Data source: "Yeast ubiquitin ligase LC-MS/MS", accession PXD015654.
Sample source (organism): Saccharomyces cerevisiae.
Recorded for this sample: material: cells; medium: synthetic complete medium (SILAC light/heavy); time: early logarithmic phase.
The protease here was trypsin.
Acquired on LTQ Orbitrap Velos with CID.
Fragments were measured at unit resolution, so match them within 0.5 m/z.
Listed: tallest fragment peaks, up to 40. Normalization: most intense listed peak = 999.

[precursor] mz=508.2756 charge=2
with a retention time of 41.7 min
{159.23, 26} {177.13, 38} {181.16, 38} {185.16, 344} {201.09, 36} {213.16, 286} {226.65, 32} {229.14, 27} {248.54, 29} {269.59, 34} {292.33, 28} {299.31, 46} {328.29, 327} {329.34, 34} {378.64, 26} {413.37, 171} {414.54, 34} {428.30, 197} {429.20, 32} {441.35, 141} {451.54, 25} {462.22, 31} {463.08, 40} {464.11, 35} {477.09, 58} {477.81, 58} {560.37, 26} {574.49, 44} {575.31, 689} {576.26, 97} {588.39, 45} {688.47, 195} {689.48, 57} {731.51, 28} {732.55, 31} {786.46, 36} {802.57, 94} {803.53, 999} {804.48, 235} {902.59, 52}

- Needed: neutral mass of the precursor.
  Result 1014.537 Da; calc: (m/z − 1.00728) × 2.

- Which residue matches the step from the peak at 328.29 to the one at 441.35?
  The two peaks differ by 113.06; this matches leucine or isoleucine (L/I), residue mass 113.08.

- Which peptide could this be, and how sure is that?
  IVDIFENR[Label:13C(6)15N(4)]
Assignment confidence: 0.99

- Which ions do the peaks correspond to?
  185.16 [y1 or a2], 213.16 [b2], 299.31 [y2], 328.29 [b3], 413.37 [a4], 428.30 [y3], 429.20 [y3 isotope], 441.35 [b4], 575.31 [y4], 576.26 [y4 isotope], 588.39 [b5], 688.47 [y5], 786.46 [y6-NH3], 803.53 [y6], 804.48 [y6 isotope], 902.59 [y7]

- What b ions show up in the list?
  b2, b3, b4 and b5.

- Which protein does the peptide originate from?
  Elongation factor 1-gamma 1 (CAM1, P29547), residues 139 to 146.

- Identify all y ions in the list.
  y2, y3, y4, y5, y6 and y7.